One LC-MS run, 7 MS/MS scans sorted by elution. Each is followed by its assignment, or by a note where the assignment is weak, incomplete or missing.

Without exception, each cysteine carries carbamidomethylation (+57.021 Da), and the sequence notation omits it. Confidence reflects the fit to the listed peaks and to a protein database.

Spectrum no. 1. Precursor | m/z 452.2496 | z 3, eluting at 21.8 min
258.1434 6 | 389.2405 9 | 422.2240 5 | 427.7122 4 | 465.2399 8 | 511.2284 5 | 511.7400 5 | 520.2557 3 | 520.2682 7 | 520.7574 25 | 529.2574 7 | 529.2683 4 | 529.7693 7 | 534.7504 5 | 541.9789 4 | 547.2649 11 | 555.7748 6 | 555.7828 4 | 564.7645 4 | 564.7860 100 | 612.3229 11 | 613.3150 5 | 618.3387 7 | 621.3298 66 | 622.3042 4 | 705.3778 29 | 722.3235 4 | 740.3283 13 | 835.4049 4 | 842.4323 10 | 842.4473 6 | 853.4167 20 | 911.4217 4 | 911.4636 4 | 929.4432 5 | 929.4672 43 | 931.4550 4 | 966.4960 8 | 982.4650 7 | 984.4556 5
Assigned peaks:
y3	389.2405
y5	618.3387
y6	705.3778
y7	842.4323
y8	929.4672
y8++	465.2399
y9++	529.2683
y10++	564.7860
y11++	621.3298
b9	966.4960
y2-H2O	258.1434
y8-H2O	911.4636
y9-H2O++	520.2557
y9-NH3++	520.7574
y10-H2O++	555.7828
y11-H2O++	612.3229
Assignment: LLAQSHSTQLEK
Confidence in the match: very strong, 99%

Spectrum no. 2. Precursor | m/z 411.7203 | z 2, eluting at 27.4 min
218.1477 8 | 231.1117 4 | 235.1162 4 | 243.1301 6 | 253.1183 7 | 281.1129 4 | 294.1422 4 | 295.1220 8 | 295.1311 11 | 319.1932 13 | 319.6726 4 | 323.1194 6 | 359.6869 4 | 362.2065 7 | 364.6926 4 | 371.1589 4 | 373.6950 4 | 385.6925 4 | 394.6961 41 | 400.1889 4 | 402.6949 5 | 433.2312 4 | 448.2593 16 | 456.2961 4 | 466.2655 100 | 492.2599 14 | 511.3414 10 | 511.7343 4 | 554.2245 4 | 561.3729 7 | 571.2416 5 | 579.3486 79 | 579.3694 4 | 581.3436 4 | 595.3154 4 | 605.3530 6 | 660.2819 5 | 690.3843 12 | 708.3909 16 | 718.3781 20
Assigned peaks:
y2	218.1477
y3	319.1932
y4	466.2655
y5	579.3486
y6	708.3909
y4-H2O	448.2593
y6-H2O	690.3843
internal LFT	362.2065
Assignment: NELFTAK
Confidence in the match: very strong, 99%

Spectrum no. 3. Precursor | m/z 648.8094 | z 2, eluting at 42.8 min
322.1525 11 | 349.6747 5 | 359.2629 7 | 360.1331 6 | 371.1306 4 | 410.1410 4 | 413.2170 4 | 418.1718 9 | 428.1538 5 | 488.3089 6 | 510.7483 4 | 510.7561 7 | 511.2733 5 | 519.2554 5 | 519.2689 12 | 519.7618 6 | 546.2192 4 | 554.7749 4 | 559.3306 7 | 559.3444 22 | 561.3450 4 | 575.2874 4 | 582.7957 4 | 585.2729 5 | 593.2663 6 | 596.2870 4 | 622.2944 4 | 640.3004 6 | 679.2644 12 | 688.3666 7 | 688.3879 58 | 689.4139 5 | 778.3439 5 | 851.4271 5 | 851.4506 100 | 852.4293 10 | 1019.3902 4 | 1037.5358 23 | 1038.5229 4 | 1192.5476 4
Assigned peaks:
y3	359.2629
y4	488.3089
y5	559.3444
y6	688.3879
y7	851.4506
y8	1037.5358
y8++	519.2689
y8-NH3++	510.7561
b4-H2O	428.1538
prec-NH3++	640.3004
Assignment: DGSWYEAEVIK
Confidence in the match: very strong, 99%

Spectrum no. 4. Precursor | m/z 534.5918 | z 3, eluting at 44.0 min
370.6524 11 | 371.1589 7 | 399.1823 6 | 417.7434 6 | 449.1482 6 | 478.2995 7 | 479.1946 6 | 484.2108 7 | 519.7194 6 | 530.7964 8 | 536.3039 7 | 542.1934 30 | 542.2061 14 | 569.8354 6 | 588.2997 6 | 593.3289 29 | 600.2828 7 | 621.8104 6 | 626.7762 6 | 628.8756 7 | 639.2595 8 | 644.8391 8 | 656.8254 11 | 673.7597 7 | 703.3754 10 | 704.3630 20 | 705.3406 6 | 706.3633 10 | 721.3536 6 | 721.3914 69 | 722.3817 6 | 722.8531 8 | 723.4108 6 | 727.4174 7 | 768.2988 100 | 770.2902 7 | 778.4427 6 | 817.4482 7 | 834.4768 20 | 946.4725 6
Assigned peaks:
y4	478.2995
y5	593.3289
y6	721.3914
y7	834.4768
y7++	417.7434
y9++	530.7964
y10++	588.2997
y11++	656.8254
b5	542.2061
b6	639.2595
b7	768.2988
y6-H2O	703.3754
y6-NH3	704.3630
y7-NH3	817.4482
y8-NH3	946.4725
internal HDPE	479.1946
Assignment: SAMHDPEIQDFLAK
Confidence in the match: very strong, 99%

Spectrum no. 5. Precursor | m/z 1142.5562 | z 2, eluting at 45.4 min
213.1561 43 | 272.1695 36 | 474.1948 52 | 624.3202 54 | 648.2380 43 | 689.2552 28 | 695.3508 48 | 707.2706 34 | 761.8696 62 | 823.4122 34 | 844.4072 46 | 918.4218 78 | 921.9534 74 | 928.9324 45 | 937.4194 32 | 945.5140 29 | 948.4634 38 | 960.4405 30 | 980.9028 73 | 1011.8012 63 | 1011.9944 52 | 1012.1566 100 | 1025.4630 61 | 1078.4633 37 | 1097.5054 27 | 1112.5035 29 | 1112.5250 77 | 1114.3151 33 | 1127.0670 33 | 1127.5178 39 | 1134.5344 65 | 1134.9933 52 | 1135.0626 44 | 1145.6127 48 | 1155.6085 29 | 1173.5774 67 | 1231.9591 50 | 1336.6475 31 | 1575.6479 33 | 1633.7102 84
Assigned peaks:
y2	272.1695
y5	695.3508
y7	823.4122
y9	1025.4630
y10	1112.5035
b2	213.1561
b8	844.4072
Assignment: IVITGMNDQTVSSDGAYM(+15.99)IPR
Confidence in the match: strong, 90%

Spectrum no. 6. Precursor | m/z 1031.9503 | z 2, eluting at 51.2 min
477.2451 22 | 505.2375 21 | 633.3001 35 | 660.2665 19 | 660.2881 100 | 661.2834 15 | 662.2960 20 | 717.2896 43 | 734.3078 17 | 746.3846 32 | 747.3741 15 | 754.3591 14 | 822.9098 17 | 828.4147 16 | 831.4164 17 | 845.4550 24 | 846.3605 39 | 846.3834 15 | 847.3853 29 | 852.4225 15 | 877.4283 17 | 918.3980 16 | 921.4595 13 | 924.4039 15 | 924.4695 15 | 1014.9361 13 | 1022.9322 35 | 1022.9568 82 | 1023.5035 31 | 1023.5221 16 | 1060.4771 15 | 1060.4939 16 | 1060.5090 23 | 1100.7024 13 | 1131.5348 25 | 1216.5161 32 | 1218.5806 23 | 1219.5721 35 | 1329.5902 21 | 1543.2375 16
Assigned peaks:
y6	754.3591
y10	1216.5161
y11	1329.5902
y15++	924.4039
b6	734.3078
b7	847.3853
b6-NH3	717.2896
prec-H2O++	1022.9322
Assignment: QSFENQLSDEMYDEISK
Confidence in the match: strong, 90%

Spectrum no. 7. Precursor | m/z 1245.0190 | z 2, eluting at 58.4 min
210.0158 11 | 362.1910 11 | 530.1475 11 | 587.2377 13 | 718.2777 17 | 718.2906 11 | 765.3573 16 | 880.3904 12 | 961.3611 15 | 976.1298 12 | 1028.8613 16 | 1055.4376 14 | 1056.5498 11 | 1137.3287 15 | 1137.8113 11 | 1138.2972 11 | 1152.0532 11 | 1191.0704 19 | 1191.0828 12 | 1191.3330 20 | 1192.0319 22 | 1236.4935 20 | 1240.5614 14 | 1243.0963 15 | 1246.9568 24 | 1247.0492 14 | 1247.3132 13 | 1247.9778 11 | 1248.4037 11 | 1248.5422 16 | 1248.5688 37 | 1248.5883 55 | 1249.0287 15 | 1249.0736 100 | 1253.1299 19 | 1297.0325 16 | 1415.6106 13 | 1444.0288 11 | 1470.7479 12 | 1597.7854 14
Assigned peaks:
y5	765.3573
y10	1415.6106
b7	718.2777
b10	961.3611
b5-H2O	530.1475
prec-NH3++	1236.4935
Assignment: MDEGDAVGADIM(+15.99)LTECPFCWR
Confidence in the match: weak, 60%

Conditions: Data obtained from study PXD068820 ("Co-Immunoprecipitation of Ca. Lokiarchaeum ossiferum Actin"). Sample origin: Candidatus Lokiarchaeum ossiferum. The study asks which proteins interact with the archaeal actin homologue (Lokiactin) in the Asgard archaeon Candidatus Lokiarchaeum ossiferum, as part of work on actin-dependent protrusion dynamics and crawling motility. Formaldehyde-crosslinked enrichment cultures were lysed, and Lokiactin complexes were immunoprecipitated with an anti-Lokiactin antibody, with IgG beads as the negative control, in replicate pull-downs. Experimental condition: material: formaldehyde-crosslinked cell lysate; treatment: anti-Lokiactin antibody pull-down; extract: immunoprecipitation, on-bead digest. The proteins had been digested by trypsin. Which instrument? timsTOF HT.